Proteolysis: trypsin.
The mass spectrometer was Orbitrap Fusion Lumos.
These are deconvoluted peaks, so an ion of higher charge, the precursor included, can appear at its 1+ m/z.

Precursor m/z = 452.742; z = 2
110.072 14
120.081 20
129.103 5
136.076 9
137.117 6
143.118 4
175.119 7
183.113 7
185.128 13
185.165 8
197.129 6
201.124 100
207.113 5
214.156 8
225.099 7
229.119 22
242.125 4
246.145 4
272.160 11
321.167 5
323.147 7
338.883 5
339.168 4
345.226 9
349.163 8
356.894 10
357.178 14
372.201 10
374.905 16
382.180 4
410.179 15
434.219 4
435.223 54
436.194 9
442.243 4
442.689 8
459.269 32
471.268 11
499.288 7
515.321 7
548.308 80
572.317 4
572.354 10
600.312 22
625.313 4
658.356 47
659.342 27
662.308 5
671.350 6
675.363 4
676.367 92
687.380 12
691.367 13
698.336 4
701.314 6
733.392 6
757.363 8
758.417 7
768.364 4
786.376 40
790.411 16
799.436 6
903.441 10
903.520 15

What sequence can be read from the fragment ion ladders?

The neutral mass is 903.469 Da for the 2+ precursor at m/z 452.742.

y series, read from the C-terminus, starting from water plus a proton (19.018):
y1 185.128: +166.110 = R(+10.01)
y2 272.160: +87.032 = S
y3 435.223: +163.063 = Y
y4 548.308: +113.085 = L/I
y5 676.367: +128.059 = Q
Delta mass, final y ion to intact peptide (MH+): 228.11 = a gap, perhaps D + L/I, or E + V, or M + P

b series (read from the N-terminus; start 1.007, a proton):
b2 229.119: +228.112 = a gap, perhaps D + L/I, or E + V, or M + P
b3 357.178: +128.059 = Q

These steps get as far as [228.112]QLYSR(+10), leaving the gaps open. L = Leu or Ile.

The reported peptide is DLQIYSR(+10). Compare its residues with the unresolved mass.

- DL: calculated 228.111, observed 228.112
Peptide mass: 903.469 Da (calculated).

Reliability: 0.99
Peak annotations: a2 201.124, y5 676.367, y4 548.308, y3 435.223, y5-H2O 658.356, y5-NH3 659.342, b2 229.119, b3 357.178, y1 185.128, y2 272.160, imm. Y 136.076, b3-H2O 339.168